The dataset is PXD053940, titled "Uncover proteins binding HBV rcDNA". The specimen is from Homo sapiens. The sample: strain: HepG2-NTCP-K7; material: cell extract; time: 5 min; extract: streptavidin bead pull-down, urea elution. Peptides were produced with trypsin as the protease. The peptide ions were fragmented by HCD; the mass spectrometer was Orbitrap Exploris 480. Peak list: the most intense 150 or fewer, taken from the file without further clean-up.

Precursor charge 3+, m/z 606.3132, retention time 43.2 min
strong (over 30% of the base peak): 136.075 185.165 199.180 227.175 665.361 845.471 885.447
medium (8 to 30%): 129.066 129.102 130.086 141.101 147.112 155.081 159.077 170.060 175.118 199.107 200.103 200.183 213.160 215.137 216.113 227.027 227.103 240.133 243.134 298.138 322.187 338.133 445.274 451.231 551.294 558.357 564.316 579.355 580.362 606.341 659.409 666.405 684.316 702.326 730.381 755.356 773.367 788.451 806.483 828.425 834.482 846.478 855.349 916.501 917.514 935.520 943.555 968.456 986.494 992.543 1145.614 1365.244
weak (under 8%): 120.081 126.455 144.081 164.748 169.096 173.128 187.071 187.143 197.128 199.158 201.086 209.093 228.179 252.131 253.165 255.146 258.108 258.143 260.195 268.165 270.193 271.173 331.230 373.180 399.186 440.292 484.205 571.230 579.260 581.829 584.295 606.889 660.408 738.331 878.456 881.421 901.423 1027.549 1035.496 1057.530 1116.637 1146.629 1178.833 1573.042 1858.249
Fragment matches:
147.112 → y1
260.195 → y2
331.230 → y3
445.274 → y4
558.357 → y5
659.409 → y6
788.451 → y7
845.471 → y8
916.501 → y9
258.143 → b2
702.326 → b6
773.367 → b7
901.423 → b8
129.102 → y1-H2O
130.086 → y1-NH3
271.173 → y5-NH3++
1027.549 → y10-NH3
240.133 → b2-H2O
484.205 → b4-H2O
571.230 → b5-H2O
684.316 → b6-H2O
755.356 → b7-H2O
258.108 → int. AGE
660.408 → y6 isotope
846.478 → y8 isotope
Sequences that fit:
1) EKEDSLAQAGETINALK	0.99
Modified residues: none
Theoretical neutral mass: 1815.9214 Da
Error: -2.0 ppm
Backbone bonds with an ion: 12 of 16
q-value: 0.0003
Source protein: Mitotic spindle assembly checkpoint protein MAD1 (MAD1L1, Q9Y6D9)
Location: 147-163
Organism: Homo sapiens
Observed mass: 1815.918 Da
Stretches of unproven order: E1-K2, E3-L6